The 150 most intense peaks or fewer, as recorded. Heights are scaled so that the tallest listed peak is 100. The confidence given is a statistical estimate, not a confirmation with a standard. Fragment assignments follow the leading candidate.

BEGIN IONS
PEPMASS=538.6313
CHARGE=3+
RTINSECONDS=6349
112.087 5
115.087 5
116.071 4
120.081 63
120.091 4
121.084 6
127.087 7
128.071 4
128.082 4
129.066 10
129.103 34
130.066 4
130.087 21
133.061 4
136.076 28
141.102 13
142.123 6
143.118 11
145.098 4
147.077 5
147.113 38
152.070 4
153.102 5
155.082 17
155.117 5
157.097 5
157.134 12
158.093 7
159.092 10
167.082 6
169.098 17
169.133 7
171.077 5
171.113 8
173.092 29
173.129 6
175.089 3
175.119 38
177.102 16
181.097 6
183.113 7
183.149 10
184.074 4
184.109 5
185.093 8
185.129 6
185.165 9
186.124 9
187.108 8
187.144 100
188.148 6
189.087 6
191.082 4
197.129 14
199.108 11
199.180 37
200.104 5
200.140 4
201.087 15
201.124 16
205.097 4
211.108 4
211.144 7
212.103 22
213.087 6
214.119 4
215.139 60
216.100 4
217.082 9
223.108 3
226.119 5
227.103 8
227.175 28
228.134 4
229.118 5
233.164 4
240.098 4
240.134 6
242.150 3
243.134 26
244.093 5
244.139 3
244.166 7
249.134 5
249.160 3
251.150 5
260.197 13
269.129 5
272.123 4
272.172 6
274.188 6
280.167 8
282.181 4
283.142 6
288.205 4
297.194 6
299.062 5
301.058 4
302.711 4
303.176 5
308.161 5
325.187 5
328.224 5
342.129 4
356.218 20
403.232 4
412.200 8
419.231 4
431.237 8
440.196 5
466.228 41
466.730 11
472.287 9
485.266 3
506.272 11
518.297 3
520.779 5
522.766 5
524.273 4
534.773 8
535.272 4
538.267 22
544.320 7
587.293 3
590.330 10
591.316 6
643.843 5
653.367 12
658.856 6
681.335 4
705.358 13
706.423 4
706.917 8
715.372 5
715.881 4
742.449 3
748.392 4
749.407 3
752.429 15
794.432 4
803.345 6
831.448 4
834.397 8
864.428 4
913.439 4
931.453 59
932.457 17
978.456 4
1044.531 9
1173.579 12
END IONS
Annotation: 147.11 = y1 +K, 590.33 = y5, 705.36 = y6 +D, 834.40 = y7 +E, 931.45 = y8 +P, 466.23 = y8(2+), 1044.53 = y9 +L, 522.77 = y9(2+), 1173.58 = y10 +E, 587.29 = y10(2+), 643.84 = y11(2+) +I, 215.14 = b2 +TL, 328.22 = b3 +L, 129.10 = y1-H2O, 130.09 = y1-NH3, 913.44 = y8-H2O, 748.39 = y13-NH3(2+), 197.13 = b2-H2O, 187.14 = a2, 342.13 = int PED, 356.22 = int LIE, 112.09 = imm R-NH3, 188.15 = a2 iso1, 466.73 = y8(2+) iso1, 932.46 = y8 iso1
Call: TLLIELPEDSAREK - 99%
PTMs: none | Elemental formula: C70H120N18O25 | Calculated monoisotopic mass: 1612.8672 Da | Share of listed intensity explained: 33% | Backbone bonds with an ion: 9 of 13 | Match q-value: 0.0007 | Order not fixed by the main ion series: T1-L2, S10-E13

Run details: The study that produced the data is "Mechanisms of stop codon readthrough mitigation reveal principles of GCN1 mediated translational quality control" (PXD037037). Species listed for the study: Caenorhabditis elegans and Homo sapiens. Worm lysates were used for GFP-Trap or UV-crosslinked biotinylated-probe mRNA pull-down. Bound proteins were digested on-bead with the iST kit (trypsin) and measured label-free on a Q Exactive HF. The peptides come from proteins digested with trypsin. Recorded with HCD fragmentation (instrument: Q Exactive HF).